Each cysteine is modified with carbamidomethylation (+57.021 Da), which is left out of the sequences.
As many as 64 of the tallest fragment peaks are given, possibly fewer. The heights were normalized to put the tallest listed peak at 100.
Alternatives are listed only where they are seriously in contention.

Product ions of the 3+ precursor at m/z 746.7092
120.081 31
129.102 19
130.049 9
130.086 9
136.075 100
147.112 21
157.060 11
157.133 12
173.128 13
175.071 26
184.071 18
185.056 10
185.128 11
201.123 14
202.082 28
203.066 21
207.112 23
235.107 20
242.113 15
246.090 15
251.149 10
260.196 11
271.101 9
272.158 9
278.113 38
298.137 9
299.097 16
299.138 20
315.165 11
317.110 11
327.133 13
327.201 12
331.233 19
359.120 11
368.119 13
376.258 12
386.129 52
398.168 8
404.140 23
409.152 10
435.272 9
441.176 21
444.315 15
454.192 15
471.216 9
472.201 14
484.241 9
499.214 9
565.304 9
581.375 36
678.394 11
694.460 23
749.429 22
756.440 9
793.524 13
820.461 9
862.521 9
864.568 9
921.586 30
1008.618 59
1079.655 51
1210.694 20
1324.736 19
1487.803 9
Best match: DSNSLAYYNMASGAVIHLALK (99%)
PTMs: none; Calculated mass: 2237.1151 Da; Mass error: -4.1 ppm; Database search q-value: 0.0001; Protein's organism: Mus musculus; Observed mass: 2237.106 Da; Residues whose order the peaks leave open: D1-S2, L5-Y7
Annotation:
y1-H2O+	129.102
y1-NH3+	130.086
Imm-Y	136.075
y1+	147.112
int(LA-CO)	157.133
int(SL-CO)	173.128
a2+	175.071
int(SN-H2O)	184.071
b2-H2O+	185.056
int(LA)	185.128
int(SL)	201.123
int(SN)	202.082
b2+	203.066
int(AY-CO)	207.112
int(AY)	235.107
int(NM)	246.090
int(IH)	251.149
y2+	260.196
int(SLA)	272.158
int(YN)	278.113
b3-H2O+	299.097
int(YY-CO)	299.138
int(NSL)	315.165
b3+	317.110
int(YY)	327.133
y3+	331.233
b4-H2O+	386.129
int(AYY)	398.168
b4+	404.140
int(YNM)	409.152
int(IHLA)	435.272
int(YYN)	441.176
y4+	444.315
b5-H2O+	499.214
y5+	581.375
y6+	694.460
y7+	793.524
y8+	864.568
y9+	921.586
y10+	1008.618
y11+	1079.655
y12+	1210.694
y13+	1324.736
y14+	1487.803

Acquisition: Sample: Mus musculus. Recorded for this sample: material: male germ cells; fraction: fraction 5. Digested with trypsin. Acquired on Q Exactive HF with HCD.